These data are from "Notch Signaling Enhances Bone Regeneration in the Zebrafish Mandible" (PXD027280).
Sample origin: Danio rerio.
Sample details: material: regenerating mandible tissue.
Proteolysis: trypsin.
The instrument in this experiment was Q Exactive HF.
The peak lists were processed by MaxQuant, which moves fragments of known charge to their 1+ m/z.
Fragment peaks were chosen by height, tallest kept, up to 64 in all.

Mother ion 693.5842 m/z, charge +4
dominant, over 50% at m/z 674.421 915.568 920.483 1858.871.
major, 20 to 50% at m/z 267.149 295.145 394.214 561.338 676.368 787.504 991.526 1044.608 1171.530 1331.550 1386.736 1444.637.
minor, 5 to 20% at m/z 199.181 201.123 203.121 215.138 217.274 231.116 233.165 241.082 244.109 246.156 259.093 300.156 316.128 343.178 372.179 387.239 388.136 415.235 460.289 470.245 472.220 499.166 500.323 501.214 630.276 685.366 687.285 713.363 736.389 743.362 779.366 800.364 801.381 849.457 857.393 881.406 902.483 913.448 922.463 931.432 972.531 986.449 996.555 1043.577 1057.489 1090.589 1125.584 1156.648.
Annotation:
  300.156 b3
  372.179 y6 2+
  388.136 internal EEE
  415.235 internal LPGF
  470.245 y4
  501.214 internal IEEE
  630.276 y5
  687.285 b6
  743.362 y6
  779.366 y13 2+
  800.364 b7
  857.393 y7
  881.406 y15 2+
  913.448 b8
  986.449 y8
  1057.489 y9
  1171.530 y10
  1331.550 y11
  1444.637 y12
  1858.871 y16
Sequence: GIEEEEILPGFILC(cam)NAENLC(cam)HTGR (confident)
Mods: carbamidomethylation on C14 and carbamidomethylation on C20
Elemental formula: C118H187N33O40S2
Calculated mass: 2770.3055 Da
Precursor error: +0.8 ppm
Share of listed intensity explained: 31%
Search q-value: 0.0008